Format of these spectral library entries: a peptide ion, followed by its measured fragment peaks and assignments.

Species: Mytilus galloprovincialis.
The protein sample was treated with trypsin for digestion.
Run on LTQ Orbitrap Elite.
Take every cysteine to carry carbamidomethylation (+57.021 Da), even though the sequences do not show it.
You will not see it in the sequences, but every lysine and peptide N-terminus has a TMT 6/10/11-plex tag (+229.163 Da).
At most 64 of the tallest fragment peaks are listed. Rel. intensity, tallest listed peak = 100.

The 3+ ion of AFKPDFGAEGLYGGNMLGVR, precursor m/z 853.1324
[110.072,6]
[120.082,4] (immonium F)
[136.077,10] (immonium Y)
[158.094,4] (y1-NH3)
[173.151,6]
[175.120,14] (y1)
[186.154,3]
[188.161,5]
[230.172,71] (intact tag)
[248.182,10]
[253.243,54]
[253.256,100]
[255.250,54]
[255.262,71]
[257.257,68]
[259.264,74]
[259.276,33]
[261.270,62]
[273.214,9] (a1)
[301.209,10] (b1)
[314.185,6] (y3-NH3)
[330.238,3]
[331.212,5] (y3)
[351.314,5]
[358.232,5]
[376.277,11]
[420.284,7] (a2)
[448.279,8] (b2)
[465.306,4]
[539.341,9]
[611.359,4] (b7++)
[615.358,3]
[622.868,7]
[623.423,4]
[637.371,4]
[646.878,3] (b8++)
[647.409,3]
[648.416,5]
[651.420,4]
[670.385,11]
[783.469,4]
[803.424,15] (y8)
[805.537,3] (b3)
[861.489,3]
[862.501,4]
[930.575,9]
[943.496,4]
[966.489,11] (y9)
[1017.618,19] (b5)
[1136.597,14] (y11)
[1223.590,3]
[1265.640,9] (y12)
[1272.731,13]
[1326.769,3]
[1385.808,5]
[1393.687,5] (y14)
[1492.617,3]
[1531.199,3]
[1540.773,17] (y15)
[1550.846,4]
[1752.842,26] (y17)
[1757.199,3]
[1776.207,4]
[1850.672,3]
How sure: almost certain, 99%

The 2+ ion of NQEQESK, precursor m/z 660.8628
[103.197,1]
[110.071,2]
[119.643,1]
[159.133,1]
[173.149,3]
[176.159,2]
[186.153,4]
[186.570,1]
[188.160,2]
[194.873,1]
[215.239,1]
[230.170,31] (intact tag)
[247.196,4]
[251.599,1]
[253.254,100]
[257.256,33]
[257.268,28]
[261.269,39]
[266.289,1]
[306.977,1]
[316.219,5] (a1)
[326.823,1]
[344.213,10] (b1)
[353.250,2]
[361.239,2]
[376.276,6] (y1)
[391.158,1]
[403.363,1]
[419.211,1]
[441.821,2]
[444.275,5] (a2)
[445.764,1]
[445.950,1]
[457.169,1]
[463.309,6] (y2)
[472.272,7] (b2)
[555.252,2]
[570.971,2]
[573.319,4] (a3)
[592.350,3] (y3)
[594.158,2]
[597.151,2]
[601.313,6] (b3)
[612.588,2]
[613.843,2]
[720.407,2] (y4)
[729.372,9] (b4)
[782.431,2]
[787.095,2]
[796.293,2]
[849.450,4] (y5)
[858.413,4] (b5)
[900.234,2]
[919.325,2]
[977.511,3] (y6)
[1074.516,2]
[1091.550,3]
[1148.574,3]
[1152.722,2]
[1162.589,3]
[1163.579,11]
[1165.587,1]
[1166.599,12]
[1316.510,3]
How sure: almost certain, 99%

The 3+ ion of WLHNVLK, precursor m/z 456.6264
[110.072,100] (immonium H)
[120.082,2]
[141.103,2]
[152.072,2]
[166.062,2]
[169.098,2]
[173.151,3]
[176.161,7]
[186.125,9] (int. NV-CO)
[188.161,3]
[198.129,2]
[207.089,1]
[214.120,2] (int. NV)
[223.156,1] (int. LH-CO)
[229.168,1]
[229.187,1]
[230.172,52] (intact tag)
[248.183,4]
[251.152,2] (int. LH)
[252.111,5] (int. HN)
[253.243,17]
[253.256,11]
[255.250,24]
[255.263,17]
[257.269,28]
[259.276,38]
[304.220,2]
[306.158,2]
[315.261,1]
[331.256,1]
[343.256,2]
[354.183,1]
[356.288,1]
[365.196,1] (int. LHN)
[372.282,1]
[376.278,43] (y1)
[376.727,1]
[386.263,2]
[388.257,22] (a1)
[400.279,1]
[415.268,3]
[416.252,72] (b1)
[433.278,1]
[437.288,2]
[452.273,1]
[480.270,2]
[488.361,1]
[489.363,45] (y2)
[499.347,3]
[501.342,20] (a2)
[528.332,2]
[529.337,90] (b2)
[588.432,10] (y3)
[598.417,4]
[622.406,3]
[638.402,46] (a3)
[643.436,1]
[666.397,29] (b3)
[668.421,1]
[685.449,2] (y4-NH3)
[702.476,9] (y4)
[713.442,1]
[780.440,17] (b4)
[834.487,8]
How sure: almost certain, 99%